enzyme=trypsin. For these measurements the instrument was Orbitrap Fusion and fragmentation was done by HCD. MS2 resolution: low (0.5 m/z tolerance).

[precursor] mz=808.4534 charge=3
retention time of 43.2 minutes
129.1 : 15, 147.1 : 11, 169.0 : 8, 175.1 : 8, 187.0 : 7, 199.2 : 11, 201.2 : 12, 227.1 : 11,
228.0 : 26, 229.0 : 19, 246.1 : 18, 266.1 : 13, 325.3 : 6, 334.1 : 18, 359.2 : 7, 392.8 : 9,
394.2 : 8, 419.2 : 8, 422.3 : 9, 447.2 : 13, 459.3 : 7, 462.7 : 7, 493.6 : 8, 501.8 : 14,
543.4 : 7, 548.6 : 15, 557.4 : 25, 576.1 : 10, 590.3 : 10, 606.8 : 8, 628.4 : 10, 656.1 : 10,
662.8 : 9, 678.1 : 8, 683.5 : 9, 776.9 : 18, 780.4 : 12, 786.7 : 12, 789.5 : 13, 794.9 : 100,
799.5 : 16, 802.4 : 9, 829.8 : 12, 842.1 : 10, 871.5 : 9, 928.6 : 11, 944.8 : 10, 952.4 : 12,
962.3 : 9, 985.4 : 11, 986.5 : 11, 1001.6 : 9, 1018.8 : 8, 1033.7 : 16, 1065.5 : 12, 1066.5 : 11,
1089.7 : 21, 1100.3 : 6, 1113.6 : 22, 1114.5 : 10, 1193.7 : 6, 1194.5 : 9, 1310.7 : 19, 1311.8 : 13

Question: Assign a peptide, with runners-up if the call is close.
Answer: HQKPVPALNQPGGIVEKEAAIQV
Match confidence: high

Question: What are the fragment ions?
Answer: {"y2-H2O": 228.0, "b10 2+": 557.4, "b10": 1113.6, "b21 2+": 1089.7, "y13": 1310.7, "y15 2+": 776.9, "y2": 246.1, "y13 13C": 1311.8, "b2": 266.1, "y9": 986.5, "b10 13C": 1114.5, "y13 2+": 656.1, "b5": 590.3, "b18 2+": 962.3, "parent-H2O 3+": 802.4, "b8": 871.5, "b13 2+": 662.8, "b3": 394.2, "y3": 359.2, "b11-NH3": 1193.7}

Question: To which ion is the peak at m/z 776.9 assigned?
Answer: Identity of m/z 776.9: y15 2+ - the last 15 residues (NQPGGIVEKEAAIQV), charge 2+.

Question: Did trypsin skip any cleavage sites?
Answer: The enzyme failed to cut after K17, giving a count of 1.

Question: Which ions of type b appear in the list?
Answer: b2, b3, b5, b8, b10, b13, b18 and b21.

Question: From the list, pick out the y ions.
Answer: y2, y3, y9, y13 and y15.